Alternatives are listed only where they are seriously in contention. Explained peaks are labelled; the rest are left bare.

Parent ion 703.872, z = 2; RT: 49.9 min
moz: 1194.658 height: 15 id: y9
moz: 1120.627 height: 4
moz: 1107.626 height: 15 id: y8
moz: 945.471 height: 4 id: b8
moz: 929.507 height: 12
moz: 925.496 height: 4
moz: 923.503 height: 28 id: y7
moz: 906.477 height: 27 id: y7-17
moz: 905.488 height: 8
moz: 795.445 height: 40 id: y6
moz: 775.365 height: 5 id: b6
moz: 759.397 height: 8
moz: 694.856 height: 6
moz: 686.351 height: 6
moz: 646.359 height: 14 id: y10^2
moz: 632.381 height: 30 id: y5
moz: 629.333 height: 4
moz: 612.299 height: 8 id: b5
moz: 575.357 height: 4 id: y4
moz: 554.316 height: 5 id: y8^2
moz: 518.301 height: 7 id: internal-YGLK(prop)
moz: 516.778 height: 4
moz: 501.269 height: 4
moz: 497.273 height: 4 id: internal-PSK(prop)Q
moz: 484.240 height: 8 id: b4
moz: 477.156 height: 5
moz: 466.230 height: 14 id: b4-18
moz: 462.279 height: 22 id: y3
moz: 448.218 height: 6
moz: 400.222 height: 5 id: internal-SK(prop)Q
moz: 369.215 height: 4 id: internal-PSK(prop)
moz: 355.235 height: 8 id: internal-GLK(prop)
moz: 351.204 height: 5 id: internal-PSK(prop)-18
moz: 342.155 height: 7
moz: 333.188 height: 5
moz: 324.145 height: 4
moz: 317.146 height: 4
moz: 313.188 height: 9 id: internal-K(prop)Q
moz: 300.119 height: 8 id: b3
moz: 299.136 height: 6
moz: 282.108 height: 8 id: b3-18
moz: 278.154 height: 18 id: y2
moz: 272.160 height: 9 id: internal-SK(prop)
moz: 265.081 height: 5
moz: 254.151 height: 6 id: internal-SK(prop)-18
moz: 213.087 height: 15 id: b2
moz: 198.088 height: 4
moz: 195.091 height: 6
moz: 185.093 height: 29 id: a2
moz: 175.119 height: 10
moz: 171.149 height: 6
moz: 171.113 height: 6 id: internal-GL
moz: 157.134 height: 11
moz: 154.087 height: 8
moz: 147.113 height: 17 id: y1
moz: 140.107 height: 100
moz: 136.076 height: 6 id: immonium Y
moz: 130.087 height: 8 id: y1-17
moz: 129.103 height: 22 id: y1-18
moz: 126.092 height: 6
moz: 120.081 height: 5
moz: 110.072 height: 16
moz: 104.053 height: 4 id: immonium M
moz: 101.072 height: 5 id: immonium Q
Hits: {"DPSK(prop)QYGLK(prop)MK": 0.90}
Chemical formula: C63H103N15O19S
Matched intensity: 62%
Bond coverage: 10 of 10
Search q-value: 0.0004
Protein: Proliferation-associated protein 2G4 (PA2G4, Q9UQ80)
Position in protein: 250-260
Protein's organism: Homo sapiens
Observed mass: 1405.729 Da
Residues the ladder does not order: none

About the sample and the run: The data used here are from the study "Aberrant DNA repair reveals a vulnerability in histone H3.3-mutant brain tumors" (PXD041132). Species sampled: Homo sapiens. Proteolysis was carried out with trypsin. Fragmentation by HCD; spectra measured on Q Exactive HF.